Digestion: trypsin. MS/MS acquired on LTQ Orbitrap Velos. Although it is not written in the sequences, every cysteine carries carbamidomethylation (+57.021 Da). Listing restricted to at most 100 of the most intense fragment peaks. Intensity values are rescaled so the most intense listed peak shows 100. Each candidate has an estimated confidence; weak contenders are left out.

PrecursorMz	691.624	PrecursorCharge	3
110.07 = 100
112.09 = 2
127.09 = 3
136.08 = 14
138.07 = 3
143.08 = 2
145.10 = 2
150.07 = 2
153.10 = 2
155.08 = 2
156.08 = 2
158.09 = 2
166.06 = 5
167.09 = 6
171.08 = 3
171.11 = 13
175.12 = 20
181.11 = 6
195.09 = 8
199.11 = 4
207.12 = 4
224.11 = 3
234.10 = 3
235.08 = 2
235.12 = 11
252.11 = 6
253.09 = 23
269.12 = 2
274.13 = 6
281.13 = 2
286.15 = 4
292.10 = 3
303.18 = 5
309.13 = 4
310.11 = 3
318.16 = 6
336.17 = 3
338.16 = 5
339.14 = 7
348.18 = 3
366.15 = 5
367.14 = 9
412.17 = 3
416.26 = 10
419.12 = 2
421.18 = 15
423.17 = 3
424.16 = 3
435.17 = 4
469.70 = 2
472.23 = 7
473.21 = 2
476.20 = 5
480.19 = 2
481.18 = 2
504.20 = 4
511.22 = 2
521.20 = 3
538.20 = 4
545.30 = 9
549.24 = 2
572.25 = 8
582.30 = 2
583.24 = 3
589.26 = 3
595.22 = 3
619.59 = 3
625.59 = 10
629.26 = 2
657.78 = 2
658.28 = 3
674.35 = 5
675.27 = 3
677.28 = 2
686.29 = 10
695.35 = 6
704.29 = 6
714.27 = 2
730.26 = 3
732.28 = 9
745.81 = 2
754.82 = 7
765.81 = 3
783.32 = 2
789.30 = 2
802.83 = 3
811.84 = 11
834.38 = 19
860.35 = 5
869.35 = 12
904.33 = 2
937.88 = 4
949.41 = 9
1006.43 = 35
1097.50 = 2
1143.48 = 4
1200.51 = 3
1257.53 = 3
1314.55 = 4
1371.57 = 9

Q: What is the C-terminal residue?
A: Arginine, written R.

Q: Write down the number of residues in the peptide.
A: The peptide has 20 residues.

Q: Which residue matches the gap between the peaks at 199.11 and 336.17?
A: Subtraction gives 137.06, which matches the residue mass of histidine (H) (137.06).

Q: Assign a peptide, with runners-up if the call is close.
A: TPHDGGHGGGGHGDCEELQR
Posterior probability: 99%

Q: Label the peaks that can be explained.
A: 175.12 = y1; 303.18 = y2; 416.26 = y3; 545.30 = y4; 674.35 = y5; 834.38 = y6; 949.41 = y7; 1006.43 = y8; 1143.48 = y9; 572.25 = y9^2+; 1200.51 = y10; 1257.53 = y11; 1314.55 = y12; 657.78 = y12^2+; 1371.57 = y13; 686.29 = y13^2+; 754.82 = y14^2+; 811.84 = y16^2+; 869.35 = y17^2+; 937.88 = y18^2+; 625.59 = y18^3+; 199.11 = b2; 336.17 = b3; 158.09 = y1-NH3; 286.15 = y2-NH3; 745.81 = y14-H2O^2+; 802.83 = y16-H2O^2+; 860.35 = y17-H2O^2+; 318.16 = b3-H2O; 171.11 = a2; 167.09 = int GH-CO; 195.09 = int GH; 207.12 = int PH-CO; 235.12 = int PH; 252.11 = int GGH; 253.09 = int HD; 309.13 = int GGHG; 310.11 = int HDG; 367.14 = int HDGG; 419.12 = int CEE; 110.07 = imm. H; 112.09 = imm. R-NH3